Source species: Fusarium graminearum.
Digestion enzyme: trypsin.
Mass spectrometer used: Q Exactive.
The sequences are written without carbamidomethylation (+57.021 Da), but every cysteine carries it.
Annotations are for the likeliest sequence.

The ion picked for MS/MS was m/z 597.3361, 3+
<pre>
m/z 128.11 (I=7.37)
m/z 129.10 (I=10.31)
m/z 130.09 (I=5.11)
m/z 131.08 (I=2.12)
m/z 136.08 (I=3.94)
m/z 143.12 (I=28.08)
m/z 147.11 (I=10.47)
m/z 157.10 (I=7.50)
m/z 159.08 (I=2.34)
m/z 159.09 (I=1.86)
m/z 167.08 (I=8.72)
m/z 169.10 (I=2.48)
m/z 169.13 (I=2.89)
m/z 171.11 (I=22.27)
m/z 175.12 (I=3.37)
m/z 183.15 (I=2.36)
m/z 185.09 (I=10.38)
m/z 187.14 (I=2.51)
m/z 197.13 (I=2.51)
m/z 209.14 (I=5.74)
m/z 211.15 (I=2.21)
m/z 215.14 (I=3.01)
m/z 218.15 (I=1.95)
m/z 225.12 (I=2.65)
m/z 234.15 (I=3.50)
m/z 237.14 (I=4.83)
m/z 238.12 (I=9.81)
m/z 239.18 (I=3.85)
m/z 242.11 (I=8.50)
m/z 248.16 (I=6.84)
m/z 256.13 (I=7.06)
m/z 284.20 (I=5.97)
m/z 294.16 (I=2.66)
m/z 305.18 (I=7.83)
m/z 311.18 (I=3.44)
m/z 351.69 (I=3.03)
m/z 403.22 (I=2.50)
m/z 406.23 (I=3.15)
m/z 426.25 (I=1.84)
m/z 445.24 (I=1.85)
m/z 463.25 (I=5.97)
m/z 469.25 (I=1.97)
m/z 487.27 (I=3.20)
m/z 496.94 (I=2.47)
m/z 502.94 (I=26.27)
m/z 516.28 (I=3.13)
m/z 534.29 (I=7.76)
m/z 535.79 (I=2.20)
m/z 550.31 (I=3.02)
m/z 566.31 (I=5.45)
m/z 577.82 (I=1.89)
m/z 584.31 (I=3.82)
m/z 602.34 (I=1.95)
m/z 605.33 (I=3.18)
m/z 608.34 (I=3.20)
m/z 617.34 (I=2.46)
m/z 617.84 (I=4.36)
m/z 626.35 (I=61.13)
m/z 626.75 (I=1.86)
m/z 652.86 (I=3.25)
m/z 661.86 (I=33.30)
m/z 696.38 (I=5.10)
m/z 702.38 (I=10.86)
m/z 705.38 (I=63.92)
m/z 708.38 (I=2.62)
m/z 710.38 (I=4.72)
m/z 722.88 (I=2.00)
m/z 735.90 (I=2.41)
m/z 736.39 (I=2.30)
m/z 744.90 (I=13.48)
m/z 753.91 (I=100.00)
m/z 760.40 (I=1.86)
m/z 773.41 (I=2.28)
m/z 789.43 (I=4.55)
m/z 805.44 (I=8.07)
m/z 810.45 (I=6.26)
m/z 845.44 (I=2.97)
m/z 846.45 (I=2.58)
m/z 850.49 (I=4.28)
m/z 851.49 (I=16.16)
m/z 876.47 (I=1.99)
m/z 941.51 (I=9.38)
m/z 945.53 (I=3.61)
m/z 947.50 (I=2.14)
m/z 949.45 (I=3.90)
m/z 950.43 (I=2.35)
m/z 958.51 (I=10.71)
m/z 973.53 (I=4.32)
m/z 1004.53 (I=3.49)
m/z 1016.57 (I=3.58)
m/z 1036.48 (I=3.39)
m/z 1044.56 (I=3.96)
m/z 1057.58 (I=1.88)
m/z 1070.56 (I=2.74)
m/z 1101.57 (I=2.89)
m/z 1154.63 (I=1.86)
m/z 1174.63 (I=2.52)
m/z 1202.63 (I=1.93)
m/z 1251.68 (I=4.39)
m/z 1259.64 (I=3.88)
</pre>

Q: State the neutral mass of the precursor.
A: In daltons, 1788.986, from (m/z − 1.00728) × 3.

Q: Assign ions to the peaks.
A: 129.10 y(1)-H2O | 130.09 y(1)-NH3 | 131.08 internal SA-CO | 143.12 a(2) | 147.11 y(1) | 157.10 internal PS-CO | 159.08 internal SA | 167.08 internal PS-H2O | 169.10 internal AP | 171.11 b(2) | 183.15 internal LP-CO | 185.09 internal PS | 211.15 internal LP | 238.12 internal PSA-H2O | 248.16 y(2) | 256.13 internal PSA | 284.20 b(3) | 305.18 y(3) | 311.18 internal PGR | 351.69 y(8) 2+ | 406.23 y(4) | 445.24 y(5)-H2O | 463.25 y(5) | 502.94 y(17) 3+ | 516.28 y(6)-H2O | 534.29 y(6) | 550.31 internal PGRPAA | 566.31 internal PSAPGR | 577.82 y(13) 2+ | 605.33 y(7) | 617.34 y(14)-H2O 2+ | 617.84 y(14)-NH3 2+ | 626.35 y(14) 2+ | 652.86 y(15)-H2O 2+ | 661.86 y(15) 2+ | 696.38 y(16)-H2O 2+ | 702.38 y(8) | 705.38 y(16) 2+ | 744.90 y(17)-H2O 2+ | 753.91 y(17) 2+ | 773.41 y(9) | 810.45 y(18) 2+ | 941.51 y(11) | 1154.63 y(13) | 1251.68 y(14)

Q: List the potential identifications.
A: GILPSAPGRPAAPAAGTGTK (confident)